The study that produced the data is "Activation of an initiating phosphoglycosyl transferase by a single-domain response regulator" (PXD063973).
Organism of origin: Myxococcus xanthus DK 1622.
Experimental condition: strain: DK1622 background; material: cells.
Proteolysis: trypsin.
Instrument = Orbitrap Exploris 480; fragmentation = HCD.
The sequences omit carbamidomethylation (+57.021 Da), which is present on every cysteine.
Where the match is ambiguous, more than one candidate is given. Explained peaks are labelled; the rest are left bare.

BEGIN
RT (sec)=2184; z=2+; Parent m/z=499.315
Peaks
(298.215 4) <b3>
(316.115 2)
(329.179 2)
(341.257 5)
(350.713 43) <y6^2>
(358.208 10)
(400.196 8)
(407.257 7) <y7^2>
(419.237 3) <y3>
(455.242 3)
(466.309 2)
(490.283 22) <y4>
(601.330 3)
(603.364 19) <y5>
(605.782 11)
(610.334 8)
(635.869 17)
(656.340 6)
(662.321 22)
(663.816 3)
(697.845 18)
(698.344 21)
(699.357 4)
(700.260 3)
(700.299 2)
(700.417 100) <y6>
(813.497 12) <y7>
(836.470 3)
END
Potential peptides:
1. ALLPLAMLR, probability 0.99
PTMs: none; Elemental formula: C46H84N12O10S; Share of listed intensity explained: 58%; Backbone bonds with an ion: 5 of 8; Source protein: Adventurous gliding motility protein (MXAN_2915, Q1D897); Taxon: Myxococcus xanthus; Precursor neutral mass: 996.615 Da; Order not shown by the fragments: A1-L2, M7-R9